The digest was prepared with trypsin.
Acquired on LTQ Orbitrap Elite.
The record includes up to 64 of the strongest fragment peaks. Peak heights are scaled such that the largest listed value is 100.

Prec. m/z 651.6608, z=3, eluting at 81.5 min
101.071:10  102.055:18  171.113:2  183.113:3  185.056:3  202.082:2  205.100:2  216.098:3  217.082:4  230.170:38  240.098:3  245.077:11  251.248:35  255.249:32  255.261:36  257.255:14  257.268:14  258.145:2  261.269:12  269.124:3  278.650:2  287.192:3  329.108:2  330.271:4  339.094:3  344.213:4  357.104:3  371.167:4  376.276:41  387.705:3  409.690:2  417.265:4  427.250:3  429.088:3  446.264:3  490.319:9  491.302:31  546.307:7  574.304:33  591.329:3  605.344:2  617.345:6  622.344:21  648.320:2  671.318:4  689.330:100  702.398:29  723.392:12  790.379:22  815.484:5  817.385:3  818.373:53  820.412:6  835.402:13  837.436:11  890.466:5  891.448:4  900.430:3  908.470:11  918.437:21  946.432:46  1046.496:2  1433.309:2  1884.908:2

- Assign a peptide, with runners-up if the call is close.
  [TMT6plex]-GGTEDEQVANTMDK[TMT6plex] (confident)

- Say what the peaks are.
  689.33 -> b5; 818.37 -> b6; 946.43 -> b7; 376.28 -> y1; 230.17 -> cleaved tag; 574.30 -> b4; 491.30 -> y2; 790.38 -> a6; 622.34 -> y3; 918.44 -> a7; 102.06 -> immonium E; 723.39 -> y4; 908.47 -> y6; 245.08 -> ED internal; 837.44 -> y5; 101.07 -> immonium Q; 546.31 -> a4; 820.41 -> y5-NH3; 890.47 -> y6-H2O; 891.45 -> y6-NH3; 217.08 -> ED-CO internal; 671.32 -> b5-H2O; 417.27 -> a3; 344.21 -> b2; 216.10 -> NT internal; 287.19 -> b1; 427.25 -> b3-H2O; 171.11 -> VA internal

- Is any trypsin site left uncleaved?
  No missed cleavages.

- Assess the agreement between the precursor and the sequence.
  From the calculated m/z, 651.6594, an error of +2.2 ppm follows.

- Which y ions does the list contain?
  y1, y2, y3, y4, y5 and y6.

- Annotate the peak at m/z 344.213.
  m/z 344.213 is labelled b2, which refers to the first 2 residues (GG), charge 1+.